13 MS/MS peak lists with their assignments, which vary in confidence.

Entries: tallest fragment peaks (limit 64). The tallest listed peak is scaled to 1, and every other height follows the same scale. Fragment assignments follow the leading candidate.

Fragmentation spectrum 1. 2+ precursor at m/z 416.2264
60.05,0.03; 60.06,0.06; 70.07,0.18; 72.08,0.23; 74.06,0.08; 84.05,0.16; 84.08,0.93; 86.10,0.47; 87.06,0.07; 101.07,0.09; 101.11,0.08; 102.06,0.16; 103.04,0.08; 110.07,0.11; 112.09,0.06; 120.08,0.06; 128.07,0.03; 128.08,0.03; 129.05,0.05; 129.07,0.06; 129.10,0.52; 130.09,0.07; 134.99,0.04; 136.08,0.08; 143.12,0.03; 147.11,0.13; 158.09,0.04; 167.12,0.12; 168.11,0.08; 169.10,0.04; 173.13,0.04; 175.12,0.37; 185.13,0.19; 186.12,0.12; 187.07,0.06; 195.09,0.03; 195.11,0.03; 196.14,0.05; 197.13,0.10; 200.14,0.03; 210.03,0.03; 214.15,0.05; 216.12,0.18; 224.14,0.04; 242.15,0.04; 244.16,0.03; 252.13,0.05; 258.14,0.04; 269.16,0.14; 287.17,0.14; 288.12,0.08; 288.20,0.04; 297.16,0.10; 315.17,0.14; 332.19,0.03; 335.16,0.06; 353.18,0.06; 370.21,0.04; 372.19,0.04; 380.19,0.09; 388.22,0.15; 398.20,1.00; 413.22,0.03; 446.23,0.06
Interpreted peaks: none made
Likeliest peptide: unassigned

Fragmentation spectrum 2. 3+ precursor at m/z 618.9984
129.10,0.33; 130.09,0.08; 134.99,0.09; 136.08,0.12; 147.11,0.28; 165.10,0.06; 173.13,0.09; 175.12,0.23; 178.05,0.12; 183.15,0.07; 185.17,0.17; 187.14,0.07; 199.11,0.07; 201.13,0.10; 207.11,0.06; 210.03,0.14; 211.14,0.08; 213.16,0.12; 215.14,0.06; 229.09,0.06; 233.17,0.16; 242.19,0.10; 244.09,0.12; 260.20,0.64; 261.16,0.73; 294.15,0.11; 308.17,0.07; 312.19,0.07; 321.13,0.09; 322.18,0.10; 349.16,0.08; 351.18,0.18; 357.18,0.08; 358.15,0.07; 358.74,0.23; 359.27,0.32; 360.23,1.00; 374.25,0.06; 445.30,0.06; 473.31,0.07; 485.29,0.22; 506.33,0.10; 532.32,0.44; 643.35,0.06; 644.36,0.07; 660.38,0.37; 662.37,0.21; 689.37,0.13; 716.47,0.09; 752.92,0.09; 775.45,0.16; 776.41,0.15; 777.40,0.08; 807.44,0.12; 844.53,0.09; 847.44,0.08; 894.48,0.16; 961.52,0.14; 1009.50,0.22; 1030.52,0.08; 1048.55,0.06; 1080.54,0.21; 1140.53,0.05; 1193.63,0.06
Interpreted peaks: 175.12 [y1+]; 374.25 [y3+]; 532.32 [y5+]; 660.38 [y6+]; 807.44 [y7+]; 894.48 [y8+]; 1009.50 [y9+]; 1080.54 [y10+]; 1193.63 [y11+]; 752.92 [y14++]; 351.18 [b3+]; 662.37 [b6+]; 775.45 [b7+]; 961.52 [b9+]; 1048.55 [b10+]; 643.35 [y6-NH3+]; 322.18 [y6-NH3++]; 644.36 [b6-H2O+]; 1030.52 [b10-H2O+]; 312.19 [PTI internal]
Likeliest peptide: (carb)-GIHPTIIADSFQSAAKR - fair, 80%

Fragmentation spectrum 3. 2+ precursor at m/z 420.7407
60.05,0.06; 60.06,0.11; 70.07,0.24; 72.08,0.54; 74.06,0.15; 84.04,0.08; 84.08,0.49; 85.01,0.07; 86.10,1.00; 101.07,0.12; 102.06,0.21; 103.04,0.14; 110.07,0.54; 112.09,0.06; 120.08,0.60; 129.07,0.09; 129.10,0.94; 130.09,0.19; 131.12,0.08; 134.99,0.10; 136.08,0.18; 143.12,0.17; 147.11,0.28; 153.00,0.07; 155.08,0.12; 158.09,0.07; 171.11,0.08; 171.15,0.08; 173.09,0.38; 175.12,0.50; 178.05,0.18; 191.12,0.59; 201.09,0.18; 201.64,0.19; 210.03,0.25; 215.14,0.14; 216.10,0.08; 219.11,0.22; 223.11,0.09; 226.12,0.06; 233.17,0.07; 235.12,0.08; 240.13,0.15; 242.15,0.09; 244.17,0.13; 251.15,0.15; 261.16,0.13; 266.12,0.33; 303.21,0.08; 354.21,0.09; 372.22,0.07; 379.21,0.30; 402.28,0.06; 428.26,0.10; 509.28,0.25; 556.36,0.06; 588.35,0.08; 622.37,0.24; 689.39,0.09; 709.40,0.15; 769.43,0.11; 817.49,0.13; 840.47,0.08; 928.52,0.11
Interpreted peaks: 147.11 [y1+]; 244.17 [y2+]; 372.22 [y3+]; 509.28 [y4+]; 622.37 [y5+]; 769.43 [y6+]; 219.11 [b2+]; 129.10 [y1-H2O+]; 130.09 [y1-NH3+]; 354.21 [y3-H2O+]; 191.12 [a2+]; 840.47 [p+]; 379.21 [LHQ internal]; 70.07 [immonium P]; 84.04 [immonium Q-NH3]; 84.08 [immonium K-NH3]; 86.10 [immonium L/I]; 101.07 [immonium Q]; 110.07 [immonium H]; 120.08 [immonium F]
Likeliest peptide: AFLHQPK - good, 95%
Precursor mass error: +1.8 ppm | Source protein: Ribosome biogenesis protein SLX9 (SLX9, P53251) | Residues whose order the peaks leave open: none

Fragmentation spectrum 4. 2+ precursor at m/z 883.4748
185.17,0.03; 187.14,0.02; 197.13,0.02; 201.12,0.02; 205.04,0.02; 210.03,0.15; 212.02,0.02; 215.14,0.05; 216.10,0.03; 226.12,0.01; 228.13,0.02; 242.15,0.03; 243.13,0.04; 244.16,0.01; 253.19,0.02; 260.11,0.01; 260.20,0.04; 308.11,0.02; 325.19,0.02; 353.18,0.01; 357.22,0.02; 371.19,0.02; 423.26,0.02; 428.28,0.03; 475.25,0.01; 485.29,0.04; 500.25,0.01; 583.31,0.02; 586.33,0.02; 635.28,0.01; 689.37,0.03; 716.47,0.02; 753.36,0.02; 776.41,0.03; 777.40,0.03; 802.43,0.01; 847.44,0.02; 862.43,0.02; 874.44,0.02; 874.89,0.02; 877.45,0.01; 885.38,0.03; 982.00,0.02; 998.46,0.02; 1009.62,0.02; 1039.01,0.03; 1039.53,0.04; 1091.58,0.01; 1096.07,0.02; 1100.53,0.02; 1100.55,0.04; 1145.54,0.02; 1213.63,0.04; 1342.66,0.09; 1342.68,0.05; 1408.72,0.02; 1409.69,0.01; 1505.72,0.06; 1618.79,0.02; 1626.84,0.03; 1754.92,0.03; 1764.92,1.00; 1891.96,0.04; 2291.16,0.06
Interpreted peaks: 260.20 [y2+]; 423.26 [y3+]; 1408.72 [y12+]; 201.12 [b2+]; 357.22 [b3+]; 583.31 [b5+]; 1100.55 [b10+]; 1213.63 [b11+]; 1342.68 [b12+]; 1505.72 [b13+]; 753.36 [b13++]; 776.41 [y6-NH3+]; 874.44 [p-NH3++]; 1764.92 [p+]
Likeliest peptide: VTRPEGAFNQLEYLK selected as M+1 - fair, 70%

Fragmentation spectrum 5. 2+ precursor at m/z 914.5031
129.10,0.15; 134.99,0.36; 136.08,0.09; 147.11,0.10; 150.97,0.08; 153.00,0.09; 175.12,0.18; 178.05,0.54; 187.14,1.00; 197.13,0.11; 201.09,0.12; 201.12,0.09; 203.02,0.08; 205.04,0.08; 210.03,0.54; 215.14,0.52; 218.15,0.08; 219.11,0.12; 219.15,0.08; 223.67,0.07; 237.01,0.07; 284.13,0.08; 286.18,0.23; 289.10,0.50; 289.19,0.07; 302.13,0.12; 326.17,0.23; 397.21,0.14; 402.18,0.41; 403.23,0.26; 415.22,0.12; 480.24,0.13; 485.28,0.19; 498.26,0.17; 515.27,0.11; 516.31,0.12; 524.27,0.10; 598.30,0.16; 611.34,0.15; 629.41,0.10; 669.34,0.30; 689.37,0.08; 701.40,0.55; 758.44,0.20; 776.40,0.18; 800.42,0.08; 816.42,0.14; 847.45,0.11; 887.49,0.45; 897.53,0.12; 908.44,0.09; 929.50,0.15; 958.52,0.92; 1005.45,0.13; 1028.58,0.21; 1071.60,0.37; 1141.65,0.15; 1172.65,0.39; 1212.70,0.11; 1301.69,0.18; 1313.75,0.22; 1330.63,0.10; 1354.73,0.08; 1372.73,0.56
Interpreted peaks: 147.11 [y1+]; 701.40 [y7+]; 816.42 [y8+]; 929.50 [y9+]; 1028.58 [y10+]; 1141.65 [y11+]; 1212.70 [y12+]; 1313.75 [y13+]; 289.10 [b3+]; 402.18 [b4+]; 515.27 [b5+]; 129.10 [y1-H2O+]; 598.30 [b6-H2O+]; 669.34 [b7-H2O+]; 286.18 [LTA internal]; 326.17 [IDP internal]
Likeliest peptide: (carb)-GMGLLTAIVIDPSKANGK - good, 85%
Precursor mass error: -0.4 ppm | Source protein: Ornithine aminotransferase (CAR2, P07991) | Residues whose order the peaks leave open: G1-G3, P12-G17

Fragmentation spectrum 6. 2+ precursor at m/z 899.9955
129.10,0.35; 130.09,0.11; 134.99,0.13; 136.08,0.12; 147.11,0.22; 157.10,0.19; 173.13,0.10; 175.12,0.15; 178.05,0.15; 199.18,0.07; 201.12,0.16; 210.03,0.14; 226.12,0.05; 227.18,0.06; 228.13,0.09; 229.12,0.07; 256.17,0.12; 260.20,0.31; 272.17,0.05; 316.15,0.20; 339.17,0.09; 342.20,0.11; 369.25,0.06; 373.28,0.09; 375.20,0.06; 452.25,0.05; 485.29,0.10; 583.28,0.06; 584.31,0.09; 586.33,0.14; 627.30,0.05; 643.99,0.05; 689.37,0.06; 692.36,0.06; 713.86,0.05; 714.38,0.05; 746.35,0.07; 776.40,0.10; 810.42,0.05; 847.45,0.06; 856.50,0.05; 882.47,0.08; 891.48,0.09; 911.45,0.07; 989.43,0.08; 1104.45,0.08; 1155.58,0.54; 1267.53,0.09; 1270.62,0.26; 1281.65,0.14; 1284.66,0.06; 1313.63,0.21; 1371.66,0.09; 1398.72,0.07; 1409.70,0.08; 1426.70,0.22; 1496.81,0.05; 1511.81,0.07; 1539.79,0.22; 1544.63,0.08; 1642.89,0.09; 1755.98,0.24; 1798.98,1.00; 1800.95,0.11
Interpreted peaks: 147.11 [y1+]; 260.20 [y2+]; 373.28 [y3+]; 1642.89 [y14+]; 157.10 [b1+]; 1313.63 [b11+]; 1426.70 [b12+]; 713.86 [b12++]; 1539.79 [b13+]; 130.09 [y1-NH3+]; 1409.70 [b12-NH3+]; 129.10 [a1+]; 891.48 [p-NH3++]; 1798.98 [p+]
Likeliest peptide: (carb)-LFNGPNVREENIILK - tentative, 40%

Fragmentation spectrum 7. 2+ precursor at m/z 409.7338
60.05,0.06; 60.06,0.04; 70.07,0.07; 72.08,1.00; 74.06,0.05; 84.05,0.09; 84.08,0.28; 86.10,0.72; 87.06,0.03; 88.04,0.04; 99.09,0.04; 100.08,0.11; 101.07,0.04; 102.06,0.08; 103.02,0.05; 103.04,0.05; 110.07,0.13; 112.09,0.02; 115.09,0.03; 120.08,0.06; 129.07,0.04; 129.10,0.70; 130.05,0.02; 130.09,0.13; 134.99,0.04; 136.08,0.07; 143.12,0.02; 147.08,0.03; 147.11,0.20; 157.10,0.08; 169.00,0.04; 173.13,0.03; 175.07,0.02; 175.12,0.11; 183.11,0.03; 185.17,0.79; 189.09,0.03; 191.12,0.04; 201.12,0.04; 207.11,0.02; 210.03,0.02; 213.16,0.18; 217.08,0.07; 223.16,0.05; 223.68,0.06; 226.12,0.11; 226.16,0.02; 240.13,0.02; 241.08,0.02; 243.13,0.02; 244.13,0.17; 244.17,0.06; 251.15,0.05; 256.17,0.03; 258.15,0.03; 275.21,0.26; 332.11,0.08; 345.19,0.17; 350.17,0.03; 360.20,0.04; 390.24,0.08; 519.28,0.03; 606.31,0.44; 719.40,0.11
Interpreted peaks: 147.11 [y1+]; 275.21 [y2+]; 390.24 [y3+]; 519.28 [y4+]; 606.31 [y5+]; 719.40 [y6+]; 360.20 [y6++]; 213.16 [b2+]; 129.10 [y1-H2O+]; 130.09 [y1-NH3+]; 185.17 [a2+]; 173.13 [LS-CO internal]; 183.11 [LS-H2O internal]; 189.09 [SE-CO internal]; 201.12 [LS internal]; 217.08 [SE internal]; 244.13 [DK internal]; 332.11 [SED internal]; 60.05 [immonium S]; 72.08 [immonium V]; 84.05 [immonium E-H2O]; 84.08 [immonium K-NH3]; 86.10 [immonium L/I]; 88.04 [immonium D]; 102.06 [immonium E]
Likeliest peptide: VLSEDKK - good, 95%
Precursor mass error: -1.8 ppm | Peptide ends: one end was not made by the enzyme | Residues whose order the peaks leave open: none

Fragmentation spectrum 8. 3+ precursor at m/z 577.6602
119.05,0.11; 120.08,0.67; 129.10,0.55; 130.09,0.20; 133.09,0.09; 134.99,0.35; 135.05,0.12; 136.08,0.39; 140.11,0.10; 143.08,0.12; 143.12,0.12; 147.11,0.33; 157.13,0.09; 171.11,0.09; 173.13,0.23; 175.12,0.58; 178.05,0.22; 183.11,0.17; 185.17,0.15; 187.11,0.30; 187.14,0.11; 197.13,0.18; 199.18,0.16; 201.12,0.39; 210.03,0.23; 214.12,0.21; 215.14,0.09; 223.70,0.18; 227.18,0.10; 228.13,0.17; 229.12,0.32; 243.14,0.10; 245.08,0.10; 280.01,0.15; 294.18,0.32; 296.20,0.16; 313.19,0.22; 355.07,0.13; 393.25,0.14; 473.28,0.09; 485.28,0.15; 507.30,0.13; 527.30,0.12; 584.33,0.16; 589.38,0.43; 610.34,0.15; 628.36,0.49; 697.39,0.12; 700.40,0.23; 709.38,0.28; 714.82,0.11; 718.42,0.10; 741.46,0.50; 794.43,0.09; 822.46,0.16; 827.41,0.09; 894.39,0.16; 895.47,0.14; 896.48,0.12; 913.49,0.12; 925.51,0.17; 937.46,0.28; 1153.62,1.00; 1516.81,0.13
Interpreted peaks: 147.11 [y1+]; 294.18 [y2+]; 393.25 [y3+]; 197.13 [y3++]; 589.38 [y5+]; 718.42 [y6+]; 527.30 [b4+]; 628.36 [b5+]; 913.49 [b8+]; 129.10 [y1-H2O+]; 130.09 [y1-NH3+]; 700.40 [y6-H2O+]; 610.34 [b5-H2O+]; 794.43 [b7-H2O+]; 296.20 [PVV internal]; 120.08 [immonium F]
Likeliest peptide: IRWATPSTVEPVVFK selected as M+1 - firm, 99%
Source protein: Eukaryotic translation initiation factor 3 subunit A (RPG1, P38249) | Residues whose order the peaks leave open: I1-A4, P6-T8, P11-V12

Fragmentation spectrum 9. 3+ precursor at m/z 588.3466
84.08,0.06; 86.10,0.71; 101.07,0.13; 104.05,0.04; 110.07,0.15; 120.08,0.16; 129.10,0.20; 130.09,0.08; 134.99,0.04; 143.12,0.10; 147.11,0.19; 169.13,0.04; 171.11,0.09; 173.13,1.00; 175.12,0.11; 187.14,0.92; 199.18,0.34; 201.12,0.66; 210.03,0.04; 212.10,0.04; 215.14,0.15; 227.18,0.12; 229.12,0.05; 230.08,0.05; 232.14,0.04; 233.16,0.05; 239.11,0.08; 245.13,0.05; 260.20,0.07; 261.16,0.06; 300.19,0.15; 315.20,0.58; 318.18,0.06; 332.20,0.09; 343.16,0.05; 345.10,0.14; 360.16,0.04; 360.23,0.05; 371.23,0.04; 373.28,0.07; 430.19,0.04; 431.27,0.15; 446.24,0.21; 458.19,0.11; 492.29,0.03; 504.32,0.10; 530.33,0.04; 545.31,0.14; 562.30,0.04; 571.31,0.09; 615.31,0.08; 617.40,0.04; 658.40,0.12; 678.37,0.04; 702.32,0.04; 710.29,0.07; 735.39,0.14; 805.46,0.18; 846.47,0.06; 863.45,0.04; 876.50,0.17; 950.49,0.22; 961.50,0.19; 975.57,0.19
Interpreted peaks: 147.11 [y1+]; 315.20 [y3+]; 446.24 [y4+]; 545.31 [y5+]; 658.40 [y6+]; 805.46 [y7+]; 876.50 [y8+]; 975.57 [y9+]; 129.10 [y1-H2O+]; 130.09 [y1-NH3+]; 201.12 [y2-NH3+]; 300.19 [TVV internal]; 318.18 [VAF internal]; 332.20 [AFI internal]; 360.23 [FIV internal]; 371.23 [TVVA internal]; 431.27 [VAFI internal]; 84.08 [immonium K-NH3]; 86.10 [immonium L/I]; 104.05 [immonium M]; 120.08 [immonium F]
Likeliest peptide: VSGSKKTVVAFIVMPAK selected as M+1 - firm, 99%
Source protein: Glycogen [starch] synthase isoform 2 (GSY2, P27472) | Residues whose order the peaks leave open: V1-V8, P15-A16

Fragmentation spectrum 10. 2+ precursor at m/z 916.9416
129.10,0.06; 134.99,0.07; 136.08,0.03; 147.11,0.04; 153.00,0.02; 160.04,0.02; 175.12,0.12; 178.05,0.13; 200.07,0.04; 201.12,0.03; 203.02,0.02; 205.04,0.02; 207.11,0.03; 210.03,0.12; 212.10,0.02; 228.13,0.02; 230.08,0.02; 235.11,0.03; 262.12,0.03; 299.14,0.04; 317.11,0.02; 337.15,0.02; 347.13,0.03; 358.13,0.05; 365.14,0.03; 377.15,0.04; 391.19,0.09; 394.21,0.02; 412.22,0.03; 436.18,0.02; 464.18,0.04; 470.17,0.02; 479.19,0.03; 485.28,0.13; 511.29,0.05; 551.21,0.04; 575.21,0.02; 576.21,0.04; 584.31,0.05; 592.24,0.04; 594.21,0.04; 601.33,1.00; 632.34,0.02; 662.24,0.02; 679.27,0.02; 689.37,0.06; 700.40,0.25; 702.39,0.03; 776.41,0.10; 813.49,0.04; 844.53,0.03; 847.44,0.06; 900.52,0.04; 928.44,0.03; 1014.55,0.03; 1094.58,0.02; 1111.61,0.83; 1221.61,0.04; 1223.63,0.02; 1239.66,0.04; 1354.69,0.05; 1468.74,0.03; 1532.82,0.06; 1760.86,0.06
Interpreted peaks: 175.12 [y1+]; 391.19 [y3+]; 601.33 [y5+]; 700.40 [y6+]; 813.49 [y7+]; 900.52 [y8+]; 1014.55 [y9+]; 1111.61 [y10+]; 1239.66 [y11+]; 1354.69 [y12+]; 1468.74 [y13+]; 365.14 [b3+]; 479.19 [b4+]; 594.21 [b5+]; 584.31 [y5-NH3+]; 1094.58 [y10-NH3+]; 200.07 [b2-H2O+]; 347.13 [b3-H2O+]; 576.21 [b5-H2O+]; 337.15 [a3+]; 201.12 [SI internal]; 207.11 [SF-CO internal]; 212.10 [PN internal]; 230.08 [ND internal]; 235.11 [SF internal]; 262.12 [FN internal]; 299.14 [PNS internal]; 358.13 [NDQ internal]; 377.15 [FND internal]; 412.22 [PNSI internal]; 464.18 [SFND internal]; 511.29 [PNSIV internal]
Likeliest peptide: (carb)-SSFNDQPNSIVPISER - good, 90%
Precursor mass error: -0.8 ppm | Source protein: Calcium-transporting ATPase 1 (PMR1, P13586) | Residues whose order the peaks leave open: S1-F3, P12-I13, S14-E15

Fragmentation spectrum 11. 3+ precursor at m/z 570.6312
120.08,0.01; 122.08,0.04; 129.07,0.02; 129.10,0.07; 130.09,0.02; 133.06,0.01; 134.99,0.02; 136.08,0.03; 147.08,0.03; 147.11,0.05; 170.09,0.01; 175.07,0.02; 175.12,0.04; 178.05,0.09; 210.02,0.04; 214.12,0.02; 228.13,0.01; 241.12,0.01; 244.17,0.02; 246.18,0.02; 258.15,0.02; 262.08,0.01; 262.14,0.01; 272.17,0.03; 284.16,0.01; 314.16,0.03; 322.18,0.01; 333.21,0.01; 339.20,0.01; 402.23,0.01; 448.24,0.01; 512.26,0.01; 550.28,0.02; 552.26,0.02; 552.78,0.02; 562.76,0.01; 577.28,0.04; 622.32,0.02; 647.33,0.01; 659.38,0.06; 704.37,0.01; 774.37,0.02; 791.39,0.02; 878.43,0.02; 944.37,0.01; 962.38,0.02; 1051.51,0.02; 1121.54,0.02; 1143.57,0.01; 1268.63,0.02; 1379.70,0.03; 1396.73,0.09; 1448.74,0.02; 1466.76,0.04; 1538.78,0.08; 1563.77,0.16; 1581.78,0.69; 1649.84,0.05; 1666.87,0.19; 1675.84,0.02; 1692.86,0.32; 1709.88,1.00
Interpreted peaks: 147.11 [y1+]; 262.14 [y2+]; 659.38 [y6+]; 1143.57 [y11+]; 1396.73 [y13+]; 314.16 [b2+]; 284.16 [b4++]; 1051.51 [b9+]; 1448.74 [b13+]; 1563.77 [b14+]; 129.10 [y1-H2O+]; 130.09 [y1-NH3+]; 1379.70 [y13-NH3+]; 550.28 [b4-NH3+]; 647.33 [b5-NH3+]; 791.39 [b7-NH3+]; 1709.88 [p+]
Likeliest peptide: (carb)-NRPRPSGNEGAIRDK - speculative, 35%

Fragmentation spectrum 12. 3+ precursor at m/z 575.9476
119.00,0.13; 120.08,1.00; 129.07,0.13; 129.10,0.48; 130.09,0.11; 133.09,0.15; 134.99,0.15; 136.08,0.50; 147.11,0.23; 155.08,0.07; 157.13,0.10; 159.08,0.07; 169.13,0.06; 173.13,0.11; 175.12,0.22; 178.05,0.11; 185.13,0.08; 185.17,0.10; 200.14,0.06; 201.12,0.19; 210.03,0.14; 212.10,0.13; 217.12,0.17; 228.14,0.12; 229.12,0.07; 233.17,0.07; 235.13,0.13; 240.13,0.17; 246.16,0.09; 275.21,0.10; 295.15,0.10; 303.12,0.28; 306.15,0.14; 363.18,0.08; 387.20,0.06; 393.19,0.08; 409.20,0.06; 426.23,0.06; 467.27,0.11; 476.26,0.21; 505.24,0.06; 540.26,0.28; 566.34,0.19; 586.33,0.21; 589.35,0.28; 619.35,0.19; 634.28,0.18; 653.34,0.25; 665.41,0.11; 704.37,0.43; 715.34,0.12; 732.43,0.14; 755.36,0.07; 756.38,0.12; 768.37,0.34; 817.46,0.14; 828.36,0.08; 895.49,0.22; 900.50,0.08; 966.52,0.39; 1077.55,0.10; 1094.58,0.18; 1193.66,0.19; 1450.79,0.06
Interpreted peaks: 175.12 [y1+]; 246.16 [y2+]; 393.19 [y3+]; 540.26 [y4+]; 653.34 [y5+]; 768.37 [y6+]; 159.08 [b2+]; 505.24 [b4+]; 634.28 [b5+]; 476.26 [y4-CH4SO+]; 589.35 [y5-CH4SO+]; 704.37 [y6-CH4SO+]; 817.46 [y7-CH4SO+]; 828.36 [b7-NH3+]; 120.08 [immonium F]
Likeliest peptide: TGKW(diox)EPNLDLFM(ox)AR - good, 90%
Precursor mass error: +1.0 ppm | Source protein: Endoplasmic oxidoreductin-1 (ERO1, Q03103) | Residues whose order the peaks leave open: T1-G2, K3-W4, P6-L8

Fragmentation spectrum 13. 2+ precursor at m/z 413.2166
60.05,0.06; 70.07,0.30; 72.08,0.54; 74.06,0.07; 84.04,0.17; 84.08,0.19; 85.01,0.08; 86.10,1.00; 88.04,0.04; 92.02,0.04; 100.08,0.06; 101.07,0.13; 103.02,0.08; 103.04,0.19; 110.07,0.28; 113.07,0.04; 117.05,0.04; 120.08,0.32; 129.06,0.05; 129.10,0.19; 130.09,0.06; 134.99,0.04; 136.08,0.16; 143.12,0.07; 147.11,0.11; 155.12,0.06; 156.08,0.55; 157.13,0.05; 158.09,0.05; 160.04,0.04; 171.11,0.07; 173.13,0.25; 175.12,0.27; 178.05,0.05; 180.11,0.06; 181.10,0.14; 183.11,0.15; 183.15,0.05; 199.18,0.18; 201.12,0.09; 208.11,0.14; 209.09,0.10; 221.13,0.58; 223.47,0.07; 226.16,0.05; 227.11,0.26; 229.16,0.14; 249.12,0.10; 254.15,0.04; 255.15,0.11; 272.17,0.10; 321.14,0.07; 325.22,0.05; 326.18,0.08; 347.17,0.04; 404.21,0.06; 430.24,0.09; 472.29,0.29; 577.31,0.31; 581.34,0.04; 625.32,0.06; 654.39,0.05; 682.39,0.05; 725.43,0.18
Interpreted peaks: 175.12 [y1+]; 272.17 [y2+]; 430.24 [y4+]; 577.31 [y5+]; 249.12 [b2+]; 158.09 [y1-NH3+]; 255.15 [y2-NH3+]; 74.06 [a1+]; 221.13 [a2+]; 404.21 [p-H2O++]; 60.05 [immonium S]; 70.07 [immonium P]; 120.08 [immonium F]
Likeliest peptide: TFFASPR - tentative, 50%

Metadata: The study covers Chlamydomonas reinhardtii and Saccharomyces cerevisiae. Cleaved with trypsin. Instrument of acquisition: Q Exactive HF. The software merged each recognised isotope cluster into one peak at charge 1.